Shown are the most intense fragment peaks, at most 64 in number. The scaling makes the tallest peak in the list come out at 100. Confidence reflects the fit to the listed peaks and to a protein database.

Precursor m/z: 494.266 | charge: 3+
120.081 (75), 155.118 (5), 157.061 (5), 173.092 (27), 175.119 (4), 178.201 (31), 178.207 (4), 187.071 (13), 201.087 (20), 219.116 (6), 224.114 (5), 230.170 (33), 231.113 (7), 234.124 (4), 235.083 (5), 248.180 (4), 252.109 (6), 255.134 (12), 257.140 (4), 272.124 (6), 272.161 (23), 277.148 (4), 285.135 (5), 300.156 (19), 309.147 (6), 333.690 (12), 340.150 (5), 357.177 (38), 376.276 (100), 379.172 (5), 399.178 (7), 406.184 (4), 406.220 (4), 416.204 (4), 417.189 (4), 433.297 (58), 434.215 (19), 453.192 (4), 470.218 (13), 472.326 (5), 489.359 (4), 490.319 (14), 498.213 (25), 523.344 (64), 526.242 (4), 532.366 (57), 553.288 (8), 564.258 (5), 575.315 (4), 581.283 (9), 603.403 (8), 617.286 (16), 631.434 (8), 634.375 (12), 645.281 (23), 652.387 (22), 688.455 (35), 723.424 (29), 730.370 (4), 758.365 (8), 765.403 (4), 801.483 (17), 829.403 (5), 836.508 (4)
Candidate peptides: {"M[+15.9949]VNHFIAEFK[+229.1629]": 0.85, "MVNH[+15.9949]FIAEFK[+229.1629]": 0.15}
These differ only in where the modification sits.
Modifications: oxidation on M1 and a TMT 6/10/11-plex tag on K10
Monoisotopic mass: 1479.7747 Da
Cleavages seen: 6 of 9
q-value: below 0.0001
Protein: Heat shock cognate 71 kDa protein (Hspa8, P63017)
Protein's organism: Mus musculus
Stretches of unproven order: M1-H4
Annotation (top candidate): y1 = 376.276, immonium F = 120.081, y2 = 523.344, tag ion = 230.170, y4 = 723.424, b4 = 498.213, b5 = 645.281, y3 = 652.387, b4-CH4SO = 434.215, a5 = 617.286, a4 = 470.218, y3-H2O = 634.375, b5-CH4SO = 581.283, b6 = 758.365, internal-NHF = 399.178, a2 = 219.116, b7 = 829.403, a6 = 730.370, b7-CH4SO = 765.403, y5 = 836.508

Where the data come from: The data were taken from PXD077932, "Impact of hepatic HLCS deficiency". The analysed material came from Mus musculus. Recorded for this sample: run type: fraction series; material: liver; genotype: Hlcs floxed; time: 24 h fasted; tmt mix: eGFP-injected control and iCre-injected Hlcs liver knockout; fraction: 13. Digestion enzyme: trypsin. Mass spectrometer: Orbitrap Fusion Lumos. Fragmentation method: HCD.